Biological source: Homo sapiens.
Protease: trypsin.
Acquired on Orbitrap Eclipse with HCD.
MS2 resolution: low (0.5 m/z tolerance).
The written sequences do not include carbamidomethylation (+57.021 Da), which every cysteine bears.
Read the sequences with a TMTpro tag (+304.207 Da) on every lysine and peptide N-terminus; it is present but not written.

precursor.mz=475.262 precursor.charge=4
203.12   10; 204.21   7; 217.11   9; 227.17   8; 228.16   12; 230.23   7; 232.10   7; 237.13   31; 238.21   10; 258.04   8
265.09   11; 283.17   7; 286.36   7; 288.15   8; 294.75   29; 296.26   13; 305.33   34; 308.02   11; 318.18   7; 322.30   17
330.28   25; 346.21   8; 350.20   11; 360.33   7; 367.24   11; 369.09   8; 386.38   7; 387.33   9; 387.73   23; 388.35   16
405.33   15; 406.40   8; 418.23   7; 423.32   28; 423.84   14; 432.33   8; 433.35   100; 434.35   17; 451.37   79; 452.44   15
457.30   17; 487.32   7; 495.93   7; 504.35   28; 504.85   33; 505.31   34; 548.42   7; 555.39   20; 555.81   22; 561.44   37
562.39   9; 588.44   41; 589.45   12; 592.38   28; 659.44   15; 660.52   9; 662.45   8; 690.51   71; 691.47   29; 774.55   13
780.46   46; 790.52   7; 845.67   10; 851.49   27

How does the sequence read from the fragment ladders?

Charge 4+ and m/z 475.262 put the neutral mass of the precursor at 1897.019 Da.

y series, C-terminal residue first, counted from water plus a proton (19.018):
y1 451.37: +432.35 = K(+304.21)
y2 588.44: +137.07 = H
y3 659.44: +71.00 = A
y4 774.55: +115.11 = D
y5 845.67: +71.12 = A
From the last y ion to the intact peptide (MH+): 1052.36 = an unread stretch

b series, read from the N-terminus, starting from a proton (1.007):
b1 433.35: +432.34 = Q with the terminal +304.21
b2 504.35: +71.00 = A
b3 561.44: +57.09 = G
b4 690.51: +129.07 = E

From b 690.51, y 845.67 and the neutral mass: 362.85 = an unread stretch

Partial sequence: QAGE[gap 362.85]ADAHK.

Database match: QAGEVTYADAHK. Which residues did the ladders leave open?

362.85 = VTY (calculated 363.179)
Calculated mass 1897.019 Da; observed 1897.019 Da.

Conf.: 99%
Matched peaks:
451.37,y(1)
588.44,y(2)
294.75,y(2)(2+)
659.44,y(3)
330.28,y(3)(2+)
774.55,y(4)
845.67,y(5)
423.32,y(5)(2+)
504.85,y(6)(2+)
555.39,y(7)(2+)
433.35,b(1)
504.35,b(2)
561.44,b(3)
690.51,b(4)
495.93,y(6)-H2O(2+)
487.32,b(2)-NH3
405.33,a(1)
662.45,a(4)
452.44,y(1) isotope
562.39,b(3) isotope
589.45,y(2) isotope
691.47,b(4) isotope